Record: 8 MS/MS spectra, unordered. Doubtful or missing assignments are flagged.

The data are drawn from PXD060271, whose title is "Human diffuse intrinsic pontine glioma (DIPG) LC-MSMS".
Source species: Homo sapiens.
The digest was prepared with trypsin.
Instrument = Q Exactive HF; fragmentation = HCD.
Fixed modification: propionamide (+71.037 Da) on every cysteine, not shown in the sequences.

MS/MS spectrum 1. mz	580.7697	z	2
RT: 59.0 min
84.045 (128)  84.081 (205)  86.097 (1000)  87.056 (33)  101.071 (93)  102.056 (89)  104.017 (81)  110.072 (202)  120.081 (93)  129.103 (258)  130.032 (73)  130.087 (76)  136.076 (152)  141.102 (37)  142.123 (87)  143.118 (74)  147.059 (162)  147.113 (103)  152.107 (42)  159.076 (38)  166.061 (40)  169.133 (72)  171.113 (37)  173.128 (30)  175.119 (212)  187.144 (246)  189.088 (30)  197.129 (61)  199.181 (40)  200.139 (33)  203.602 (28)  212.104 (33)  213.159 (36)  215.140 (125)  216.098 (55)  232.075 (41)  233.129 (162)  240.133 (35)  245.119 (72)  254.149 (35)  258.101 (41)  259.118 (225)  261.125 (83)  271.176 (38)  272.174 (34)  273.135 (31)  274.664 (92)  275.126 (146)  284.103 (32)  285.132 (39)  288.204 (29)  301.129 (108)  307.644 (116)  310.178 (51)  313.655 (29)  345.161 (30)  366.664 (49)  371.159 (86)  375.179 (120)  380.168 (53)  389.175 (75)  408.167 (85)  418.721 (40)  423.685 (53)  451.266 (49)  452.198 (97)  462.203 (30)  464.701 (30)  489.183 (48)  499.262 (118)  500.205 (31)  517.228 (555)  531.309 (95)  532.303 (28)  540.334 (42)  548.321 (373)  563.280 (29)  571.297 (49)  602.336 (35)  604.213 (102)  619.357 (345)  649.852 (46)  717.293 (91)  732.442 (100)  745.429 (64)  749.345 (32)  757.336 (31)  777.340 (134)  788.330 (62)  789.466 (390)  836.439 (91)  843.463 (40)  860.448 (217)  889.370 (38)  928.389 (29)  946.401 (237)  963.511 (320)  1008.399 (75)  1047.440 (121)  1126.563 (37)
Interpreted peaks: no assignments
Likeliest peptide: no confident match

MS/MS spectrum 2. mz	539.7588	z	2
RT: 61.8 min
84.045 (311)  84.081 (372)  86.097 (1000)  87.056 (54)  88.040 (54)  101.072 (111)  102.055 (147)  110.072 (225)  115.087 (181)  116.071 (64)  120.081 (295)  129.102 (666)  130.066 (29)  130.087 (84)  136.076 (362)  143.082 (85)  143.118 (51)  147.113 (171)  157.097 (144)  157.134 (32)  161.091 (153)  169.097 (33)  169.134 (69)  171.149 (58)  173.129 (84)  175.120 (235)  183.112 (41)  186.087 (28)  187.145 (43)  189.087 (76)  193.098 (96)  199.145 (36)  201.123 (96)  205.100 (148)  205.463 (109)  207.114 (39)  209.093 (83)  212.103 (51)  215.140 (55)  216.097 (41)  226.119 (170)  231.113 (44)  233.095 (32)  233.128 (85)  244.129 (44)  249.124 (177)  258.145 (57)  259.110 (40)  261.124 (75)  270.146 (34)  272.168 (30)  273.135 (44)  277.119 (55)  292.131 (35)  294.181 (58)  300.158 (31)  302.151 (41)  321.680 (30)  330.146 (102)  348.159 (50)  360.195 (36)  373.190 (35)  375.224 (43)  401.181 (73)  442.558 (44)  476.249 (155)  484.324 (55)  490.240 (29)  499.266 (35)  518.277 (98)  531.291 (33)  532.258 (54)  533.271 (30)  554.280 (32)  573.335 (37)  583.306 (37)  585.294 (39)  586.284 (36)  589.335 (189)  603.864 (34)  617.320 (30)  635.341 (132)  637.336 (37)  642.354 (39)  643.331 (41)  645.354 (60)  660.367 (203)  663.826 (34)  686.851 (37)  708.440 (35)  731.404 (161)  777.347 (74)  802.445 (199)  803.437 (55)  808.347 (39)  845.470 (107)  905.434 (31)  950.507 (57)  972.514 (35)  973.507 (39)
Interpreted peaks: no assignments
Likeliest peptide: not identified

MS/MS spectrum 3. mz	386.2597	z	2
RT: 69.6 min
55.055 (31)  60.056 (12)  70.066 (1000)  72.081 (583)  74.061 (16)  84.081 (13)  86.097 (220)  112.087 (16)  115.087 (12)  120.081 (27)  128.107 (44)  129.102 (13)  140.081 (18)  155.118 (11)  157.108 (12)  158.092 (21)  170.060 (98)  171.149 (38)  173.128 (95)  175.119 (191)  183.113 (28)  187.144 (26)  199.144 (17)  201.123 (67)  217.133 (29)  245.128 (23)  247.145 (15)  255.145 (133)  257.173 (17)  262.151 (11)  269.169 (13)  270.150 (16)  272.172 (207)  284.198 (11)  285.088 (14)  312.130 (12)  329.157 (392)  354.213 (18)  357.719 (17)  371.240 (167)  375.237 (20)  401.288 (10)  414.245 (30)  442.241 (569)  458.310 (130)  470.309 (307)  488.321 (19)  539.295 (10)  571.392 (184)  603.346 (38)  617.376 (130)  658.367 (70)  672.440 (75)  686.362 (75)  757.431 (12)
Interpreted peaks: 175.12 [y1] | 401.29 [y3] | 458.31 [y4] | 571.39 [y5] | 672.44 [y6] | 201.12 [b2] | 157.11 [y1-18] | 158.09 [y1-17] | 183.11 [b2-18] | 173.13 [a2] | 284.20 [int(LGL)] | 72.08 [immonium V] | 74.06 [immonium T] | 86.10 [immonium L/I] | 112.09 [immonium R-17]
Likeliest peptide: VTLGLIR, good, 90%
Error: +4.4 ppm
Share of listed intensity explained: 31%

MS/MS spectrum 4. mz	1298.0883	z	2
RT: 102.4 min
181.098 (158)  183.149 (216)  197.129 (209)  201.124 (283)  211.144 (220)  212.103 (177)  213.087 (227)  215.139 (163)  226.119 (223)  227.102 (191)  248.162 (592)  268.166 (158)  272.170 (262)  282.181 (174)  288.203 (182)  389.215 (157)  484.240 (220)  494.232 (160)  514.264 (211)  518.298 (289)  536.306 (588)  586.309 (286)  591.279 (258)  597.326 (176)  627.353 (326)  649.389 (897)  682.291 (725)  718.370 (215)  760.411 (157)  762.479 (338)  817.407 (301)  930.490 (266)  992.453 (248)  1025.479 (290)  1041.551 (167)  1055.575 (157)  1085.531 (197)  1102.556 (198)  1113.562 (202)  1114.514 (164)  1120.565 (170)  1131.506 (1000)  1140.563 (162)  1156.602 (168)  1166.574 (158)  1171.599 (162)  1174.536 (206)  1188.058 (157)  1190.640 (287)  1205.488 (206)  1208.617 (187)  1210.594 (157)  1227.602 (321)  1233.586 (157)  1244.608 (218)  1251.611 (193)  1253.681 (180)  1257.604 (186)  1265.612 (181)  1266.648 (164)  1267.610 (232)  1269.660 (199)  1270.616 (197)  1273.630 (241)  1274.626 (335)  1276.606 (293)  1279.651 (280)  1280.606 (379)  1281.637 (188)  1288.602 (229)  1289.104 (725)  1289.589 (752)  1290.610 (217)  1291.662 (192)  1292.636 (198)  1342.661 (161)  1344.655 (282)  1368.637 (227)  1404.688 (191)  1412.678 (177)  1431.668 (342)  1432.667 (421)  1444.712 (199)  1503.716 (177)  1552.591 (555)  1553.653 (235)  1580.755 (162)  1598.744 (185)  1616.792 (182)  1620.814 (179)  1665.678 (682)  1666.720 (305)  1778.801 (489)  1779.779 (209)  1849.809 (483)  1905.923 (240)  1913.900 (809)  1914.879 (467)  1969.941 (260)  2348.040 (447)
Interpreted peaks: no assignments
Likeliest peptide: unidentified

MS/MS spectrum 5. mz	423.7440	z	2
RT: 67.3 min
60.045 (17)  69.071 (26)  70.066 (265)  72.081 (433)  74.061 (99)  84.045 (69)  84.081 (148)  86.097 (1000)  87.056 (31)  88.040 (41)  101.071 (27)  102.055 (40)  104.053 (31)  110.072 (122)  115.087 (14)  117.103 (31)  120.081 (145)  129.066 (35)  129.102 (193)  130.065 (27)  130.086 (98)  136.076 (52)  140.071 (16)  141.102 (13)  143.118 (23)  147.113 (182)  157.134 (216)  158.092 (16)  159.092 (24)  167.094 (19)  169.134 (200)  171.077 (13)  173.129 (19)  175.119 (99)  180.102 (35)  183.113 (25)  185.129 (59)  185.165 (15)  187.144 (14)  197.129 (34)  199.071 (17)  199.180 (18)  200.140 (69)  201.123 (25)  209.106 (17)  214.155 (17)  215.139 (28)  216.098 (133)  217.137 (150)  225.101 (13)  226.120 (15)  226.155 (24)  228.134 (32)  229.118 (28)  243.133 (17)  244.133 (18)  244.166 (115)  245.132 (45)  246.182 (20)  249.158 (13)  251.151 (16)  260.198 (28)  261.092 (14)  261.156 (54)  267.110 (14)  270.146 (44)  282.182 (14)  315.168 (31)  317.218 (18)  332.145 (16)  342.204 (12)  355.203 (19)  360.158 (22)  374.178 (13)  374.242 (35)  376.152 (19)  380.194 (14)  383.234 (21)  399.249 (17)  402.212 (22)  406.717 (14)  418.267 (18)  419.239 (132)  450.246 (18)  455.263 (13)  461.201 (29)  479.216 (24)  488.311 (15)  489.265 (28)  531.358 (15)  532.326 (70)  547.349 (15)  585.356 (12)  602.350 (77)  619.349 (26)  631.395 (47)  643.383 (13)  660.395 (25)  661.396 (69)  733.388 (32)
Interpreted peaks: 147.11 [y1] | 261.16 [y2] | 374.24 [y3] | 489.27 [y4] | 602.35 [y5] | 733.39 [y6] | 245.13 [b2] | 129.10 [y1-18] | 130.09 [y1-17] | 217.14 [a2] | 342.20 [int(LDL)] | 360.16 [int(MLD)] | 84.08 [immonium K-17] | 86.10 [immonium L/I] | 87.06 [immonium N] | 88.04 [immonium D] | 104.05 [immonium M]
Likeliest peptide: LMLDLNK, good, 90%
Error: +6.3 ppm
Share of listed intensity explained: 37%

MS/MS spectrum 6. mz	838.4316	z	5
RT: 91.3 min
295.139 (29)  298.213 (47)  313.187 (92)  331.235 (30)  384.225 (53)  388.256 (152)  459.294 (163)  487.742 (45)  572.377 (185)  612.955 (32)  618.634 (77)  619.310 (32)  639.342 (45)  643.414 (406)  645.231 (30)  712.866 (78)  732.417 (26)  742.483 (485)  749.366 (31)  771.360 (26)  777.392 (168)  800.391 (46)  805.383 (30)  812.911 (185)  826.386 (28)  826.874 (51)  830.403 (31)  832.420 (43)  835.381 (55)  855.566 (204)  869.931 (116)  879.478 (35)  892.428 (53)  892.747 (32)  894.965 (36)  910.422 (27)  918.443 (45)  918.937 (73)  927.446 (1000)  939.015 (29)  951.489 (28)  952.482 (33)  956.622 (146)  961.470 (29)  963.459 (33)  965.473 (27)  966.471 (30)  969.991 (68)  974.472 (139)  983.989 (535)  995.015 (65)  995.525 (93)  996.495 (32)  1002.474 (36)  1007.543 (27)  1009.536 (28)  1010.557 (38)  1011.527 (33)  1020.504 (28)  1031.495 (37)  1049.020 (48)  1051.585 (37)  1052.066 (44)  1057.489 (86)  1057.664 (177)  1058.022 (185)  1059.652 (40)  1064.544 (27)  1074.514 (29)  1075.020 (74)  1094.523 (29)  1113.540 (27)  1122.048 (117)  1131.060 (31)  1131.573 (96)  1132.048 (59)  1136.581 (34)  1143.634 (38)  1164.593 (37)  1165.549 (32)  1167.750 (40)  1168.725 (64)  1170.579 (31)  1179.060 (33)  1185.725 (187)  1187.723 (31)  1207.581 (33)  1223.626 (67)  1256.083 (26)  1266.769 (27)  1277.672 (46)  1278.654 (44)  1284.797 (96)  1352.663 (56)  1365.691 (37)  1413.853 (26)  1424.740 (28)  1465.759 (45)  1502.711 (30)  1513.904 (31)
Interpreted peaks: no assignments
Likeliest peptide: no confident match

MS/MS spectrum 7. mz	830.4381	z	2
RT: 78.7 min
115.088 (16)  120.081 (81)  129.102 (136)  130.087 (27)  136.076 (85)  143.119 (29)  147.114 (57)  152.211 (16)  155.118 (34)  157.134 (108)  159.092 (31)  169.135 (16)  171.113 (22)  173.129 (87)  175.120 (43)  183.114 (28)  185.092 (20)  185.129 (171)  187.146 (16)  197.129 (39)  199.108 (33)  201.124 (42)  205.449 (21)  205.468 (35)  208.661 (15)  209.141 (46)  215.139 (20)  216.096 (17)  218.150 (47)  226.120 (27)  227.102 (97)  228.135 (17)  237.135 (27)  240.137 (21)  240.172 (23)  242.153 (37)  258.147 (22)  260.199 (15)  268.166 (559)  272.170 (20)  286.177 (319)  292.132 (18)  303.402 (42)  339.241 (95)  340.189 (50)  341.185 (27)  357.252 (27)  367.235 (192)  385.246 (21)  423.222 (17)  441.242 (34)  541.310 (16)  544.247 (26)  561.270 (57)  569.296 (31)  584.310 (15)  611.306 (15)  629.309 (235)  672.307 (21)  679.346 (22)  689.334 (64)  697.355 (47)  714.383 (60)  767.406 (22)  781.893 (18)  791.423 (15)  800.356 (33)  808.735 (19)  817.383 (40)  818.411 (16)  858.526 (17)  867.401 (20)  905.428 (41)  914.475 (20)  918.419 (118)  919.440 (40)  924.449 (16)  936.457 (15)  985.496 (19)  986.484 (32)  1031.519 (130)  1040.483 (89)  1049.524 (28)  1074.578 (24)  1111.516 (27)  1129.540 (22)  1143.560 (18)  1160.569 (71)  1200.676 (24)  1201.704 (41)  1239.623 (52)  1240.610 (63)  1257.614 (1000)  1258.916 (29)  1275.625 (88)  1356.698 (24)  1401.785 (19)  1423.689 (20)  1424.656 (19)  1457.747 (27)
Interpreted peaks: no assignments
Likeliest peptide: no peptide assigned

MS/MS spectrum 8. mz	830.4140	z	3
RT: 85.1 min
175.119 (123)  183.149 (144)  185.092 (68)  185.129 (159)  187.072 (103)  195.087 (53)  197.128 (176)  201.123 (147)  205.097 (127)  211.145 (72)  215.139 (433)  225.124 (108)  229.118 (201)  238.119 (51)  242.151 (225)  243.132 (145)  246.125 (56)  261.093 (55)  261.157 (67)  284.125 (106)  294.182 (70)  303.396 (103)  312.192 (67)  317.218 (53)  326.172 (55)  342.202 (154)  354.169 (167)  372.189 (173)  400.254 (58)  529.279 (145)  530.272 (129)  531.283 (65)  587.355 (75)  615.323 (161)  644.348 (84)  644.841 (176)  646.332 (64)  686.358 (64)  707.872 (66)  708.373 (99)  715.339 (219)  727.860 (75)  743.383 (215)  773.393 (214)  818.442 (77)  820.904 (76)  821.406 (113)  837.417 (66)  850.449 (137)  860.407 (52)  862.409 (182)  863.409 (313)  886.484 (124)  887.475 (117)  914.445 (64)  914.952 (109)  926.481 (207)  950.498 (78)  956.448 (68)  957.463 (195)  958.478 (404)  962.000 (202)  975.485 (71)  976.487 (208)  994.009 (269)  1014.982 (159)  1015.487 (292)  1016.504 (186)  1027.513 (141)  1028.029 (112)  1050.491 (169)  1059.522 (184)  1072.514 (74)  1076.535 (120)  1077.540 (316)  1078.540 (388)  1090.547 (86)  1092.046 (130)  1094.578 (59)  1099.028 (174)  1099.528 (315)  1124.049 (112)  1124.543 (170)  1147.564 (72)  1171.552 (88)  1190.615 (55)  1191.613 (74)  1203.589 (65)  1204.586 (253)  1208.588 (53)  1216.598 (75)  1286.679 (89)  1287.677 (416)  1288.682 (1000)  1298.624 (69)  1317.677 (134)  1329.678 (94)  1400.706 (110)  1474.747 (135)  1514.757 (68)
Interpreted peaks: 317.22 [y3] | 708.37 [y6] | 837.42 [y7] | 950.50 [y8] | 1317.68 [y12] | 707.87 [y13^2] | 850.45 [y15^2] | 914.95 [y16^2] | 958.48 [y17^2] | 994.01 [y18^2] | 1059.52 [y19^2] | 1124.05 [y20^2] | 243.13 [b2] | 400.25 [y4-64] | 1203.59 [y11-17] | 818.44 [y15-64^2] | 926.48 [y17-64^2] | 962.00 [y18-64^2] | 1027.51 [y19-64^2] | 1092.05 [y20-64^2] | 225.12 [b2-18] | 354.17 [b3-18] | 215.14 [a2] | 1124.54 [y20^2 iso1]
Likeliest peptide: EIEMASEERPPAQALEIMM[+15.9949]GLK, tentative, 50%; else EIEMASEERPPAQALEIM[+15.9949]MGLK, tentative, 50%